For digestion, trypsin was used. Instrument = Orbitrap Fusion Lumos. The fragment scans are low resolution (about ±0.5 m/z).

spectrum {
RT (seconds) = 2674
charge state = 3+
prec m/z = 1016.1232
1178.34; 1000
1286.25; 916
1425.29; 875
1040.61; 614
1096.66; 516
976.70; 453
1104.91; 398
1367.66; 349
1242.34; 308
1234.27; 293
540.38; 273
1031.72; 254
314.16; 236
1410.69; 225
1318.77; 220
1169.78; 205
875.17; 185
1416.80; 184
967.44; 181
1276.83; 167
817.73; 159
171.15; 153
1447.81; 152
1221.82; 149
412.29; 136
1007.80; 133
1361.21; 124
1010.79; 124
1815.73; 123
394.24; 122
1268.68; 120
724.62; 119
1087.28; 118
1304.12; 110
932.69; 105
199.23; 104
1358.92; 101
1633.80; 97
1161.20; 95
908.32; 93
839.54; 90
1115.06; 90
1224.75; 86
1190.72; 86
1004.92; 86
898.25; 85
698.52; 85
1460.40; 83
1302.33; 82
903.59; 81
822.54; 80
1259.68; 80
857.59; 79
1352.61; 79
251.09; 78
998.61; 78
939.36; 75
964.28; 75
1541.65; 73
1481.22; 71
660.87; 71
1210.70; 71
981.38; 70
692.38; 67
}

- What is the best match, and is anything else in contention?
  1. VVDYSQFQESDDADEEYGRDSAPPAKK | 99%

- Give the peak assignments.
  540.38: y(5); 698.52: y(7); 1318.77: y(12); 1447.81: y(13); 724.62: y(13)++; 1633.80: y(15); 817.73: y(15)++; 875.17: y(16)++; 932.69: y(17)++; 1040.61: y(19)++; 1104.91: y(20)++; 1178.34: y(21)++; 1242.34: y(22)++; 857.59: y(23)+++; 199.23: b(2); 314.16: b(3); 692.38: b(6); 839.54: b(7); 967.44: b(8); 1096.66: b(9); 1031.72: y(19)-H2O++; 1276.83: y(23)-H2O++; 171.15: a(2); 822.54: b(7)-NH3 or y(22)-H2O+++

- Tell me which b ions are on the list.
  b2, b3, b6, b7, b8 and b9.

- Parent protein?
  Nuclear ubiquitous casein and cyclin-dependent kinase substrate 1 isoform X1 (NUCKS1, A0A6J0U226), residues 10 to 36.

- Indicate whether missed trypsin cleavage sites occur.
  Number missed: 2, directly after R19 and K26.